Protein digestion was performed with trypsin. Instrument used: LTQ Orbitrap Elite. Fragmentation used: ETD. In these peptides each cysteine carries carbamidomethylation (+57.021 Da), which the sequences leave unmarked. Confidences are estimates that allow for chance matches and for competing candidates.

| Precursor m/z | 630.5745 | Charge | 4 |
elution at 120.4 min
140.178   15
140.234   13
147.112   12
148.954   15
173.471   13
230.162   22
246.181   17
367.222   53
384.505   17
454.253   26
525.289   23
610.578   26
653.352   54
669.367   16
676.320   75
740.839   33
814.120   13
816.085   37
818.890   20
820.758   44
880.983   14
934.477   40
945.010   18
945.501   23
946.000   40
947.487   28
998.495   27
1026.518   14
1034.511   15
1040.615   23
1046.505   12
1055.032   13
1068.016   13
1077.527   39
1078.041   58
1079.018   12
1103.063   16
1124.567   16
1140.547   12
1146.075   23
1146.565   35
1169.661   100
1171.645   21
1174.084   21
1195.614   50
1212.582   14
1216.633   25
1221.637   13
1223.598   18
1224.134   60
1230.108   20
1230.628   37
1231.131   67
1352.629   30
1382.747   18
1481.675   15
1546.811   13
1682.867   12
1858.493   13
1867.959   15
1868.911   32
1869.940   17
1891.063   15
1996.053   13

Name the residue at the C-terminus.
Lysine, written K.

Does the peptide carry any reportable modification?
No, none.

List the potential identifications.
GEILQIVNREDPNWWQASHVK
ID confidence: 99%

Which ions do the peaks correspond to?
147.112 (y1) | 246.181 (y2) | 669.367 (y6) | 230.162 (z2) | 367.222 (z3) | 454.253 (z4) | 525.289 (z5) | 653.352 (z6) | 676.320 (z11++) | 740.839 (z12++) | 818.890 (z13++) | 816.085 (z20+++) | 1040.615 (c9) | 1169.661 (c10) | 1867.959 (c15) | 934.477 (c15++) | 998.495 (c16++) | 1077.527 (c18++) | 1146.075 (c19++) | 1195.614 (c20++) | 1026.518 (z8+H) | 1352.629 (z11+H) | 1481.675 (z12+H)

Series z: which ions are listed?
z2, z3, z4, z5, z6, z11, z12, z13 and z20.